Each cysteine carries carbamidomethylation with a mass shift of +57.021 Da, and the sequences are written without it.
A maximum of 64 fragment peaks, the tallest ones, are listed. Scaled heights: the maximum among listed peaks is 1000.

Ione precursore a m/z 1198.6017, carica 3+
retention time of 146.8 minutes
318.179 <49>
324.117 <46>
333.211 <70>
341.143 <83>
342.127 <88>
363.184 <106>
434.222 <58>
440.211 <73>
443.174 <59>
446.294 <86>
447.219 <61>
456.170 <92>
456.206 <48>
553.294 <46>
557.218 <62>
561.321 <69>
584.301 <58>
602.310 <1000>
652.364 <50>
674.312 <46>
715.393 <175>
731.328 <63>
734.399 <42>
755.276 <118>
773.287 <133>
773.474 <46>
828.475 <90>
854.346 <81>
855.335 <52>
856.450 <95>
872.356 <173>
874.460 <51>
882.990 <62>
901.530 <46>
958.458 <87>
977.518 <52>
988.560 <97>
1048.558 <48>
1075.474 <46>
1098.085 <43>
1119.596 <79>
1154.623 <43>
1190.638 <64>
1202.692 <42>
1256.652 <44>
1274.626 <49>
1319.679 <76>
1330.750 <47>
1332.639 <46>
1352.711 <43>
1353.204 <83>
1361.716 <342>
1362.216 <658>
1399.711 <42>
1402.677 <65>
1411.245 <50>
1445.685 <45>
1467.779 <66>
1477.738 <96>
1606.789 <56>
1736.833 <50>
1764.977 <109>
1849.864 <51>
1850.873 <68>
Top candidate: NPEDTSEVPNGFLSDINPHSLQTISGALVDISVK
P(correct): 0.90
Mods: none; Molecular formula: C156H249N41O56; Backbone bonds with an ion: 14 of 33; Protein: Glutamine--tRNA ligase (QARS1, A0A671WX03); Position in protein: 699-732; Order taken from the database: N1-E3, S6-E7, P9-N17, P18-L21, T23-I24, G26-A27, L28-V29, S32-K34
Identified fragments: 318.179 internal GFL | 324.117 b3-17 | 333.211 y3 | 341.143 b3 | 342.127 internal PED | 440.211 internal EVPN | 443.174 internal PEDT | 446.294 y4 | 456.170 b4 | 557.218 b5 | 561.321 y5 | 755.276 b7-18 | 773.287 b7 | 773.474 y7 | 854.346 b8-18 | 855.335 b8-17 | 872.356 b8 | 882.990 y17^2 | 901.530 y9 | 988.560 y10 | 1202.692 y12 | 1330.750 y13 | 1352.711 y26-18^2 | 1353.204 y26-17^2 | 1361.716 y26^2 | 1362.216 y26^2 13C | 1411.245 y27^2 | 1764.977 y17

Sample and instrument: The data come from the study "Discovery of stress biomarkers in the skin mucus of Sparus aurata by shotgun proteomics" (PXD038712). The material is from Sparus aurata. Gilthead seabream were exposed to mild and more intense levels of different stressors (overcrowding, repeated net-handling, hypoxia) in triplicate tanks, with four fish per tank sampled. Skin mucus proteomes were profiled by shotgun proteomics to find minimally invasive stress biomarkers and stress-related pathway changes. The sample: material: skin mucus; treatment: hypoxia. Protein digestion was performed with trypsin. Instrument for these spectra: Q Exactive.